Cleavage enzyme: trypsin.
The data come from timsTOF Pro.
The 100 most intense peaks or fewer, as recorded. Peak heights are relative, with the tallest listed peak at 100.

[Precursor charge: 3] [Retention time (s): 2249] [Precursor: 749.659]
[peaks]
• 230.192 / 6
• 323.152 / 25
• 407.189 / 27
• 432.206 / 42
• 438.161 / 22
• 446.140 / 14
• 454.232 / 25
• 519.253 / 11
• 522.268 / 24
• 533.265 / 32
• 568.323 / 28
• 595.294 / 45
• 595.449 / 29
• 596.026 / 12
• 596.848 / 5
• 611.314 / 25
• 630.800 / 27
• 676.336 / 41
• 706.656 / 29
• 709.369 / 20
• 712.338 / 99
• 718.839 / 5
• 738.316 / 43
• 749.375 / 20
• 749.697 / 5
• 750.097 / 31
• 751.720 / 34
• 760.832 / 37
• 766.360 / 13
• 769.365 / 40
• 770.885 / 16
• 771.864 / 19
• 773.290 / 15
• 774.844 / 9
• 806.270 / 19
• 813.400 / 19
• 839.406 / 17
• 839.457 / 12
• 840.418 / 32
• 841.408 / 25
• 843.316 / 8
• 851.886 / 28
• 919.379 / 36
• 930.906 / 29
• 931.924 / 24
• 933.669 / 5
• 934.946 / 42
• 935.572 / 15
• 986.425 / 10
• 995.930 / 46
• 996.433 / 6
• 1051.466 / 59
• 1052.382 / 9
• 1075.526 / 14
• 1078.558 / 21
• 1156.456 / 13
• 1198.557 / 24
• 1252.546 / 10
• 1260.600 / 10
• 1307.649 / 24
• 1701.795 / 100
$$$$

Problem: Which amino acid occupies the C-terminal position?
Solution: Arginine, i.e. R.

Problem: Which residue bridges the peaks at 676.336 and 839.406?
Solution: They sit 163.070 apart, and that matches tyrosine (Y) (residue mass 163.063).

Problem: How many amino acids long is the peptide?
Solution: The peptide is 19 residues long.

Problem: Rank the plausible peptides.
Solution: EQEC(cam)YNYAGGHVYPGEAFR
Conf.: 99%

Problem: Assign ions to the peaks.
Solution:
522.268  y4
595.294  y11(2+)
630.800  y12(2+)
676.336  y6
712.338  y13(2+)
760.832  y14-NH3(2+)
769.365  y14(2+)
806.270  b6-H2O
839.406  y7
930.906  y16(2+)
986.425  y17-H2O(2+)
1075.526  y9
1260.600  y12

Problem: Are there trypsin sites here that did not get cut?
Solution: Zero missed sites.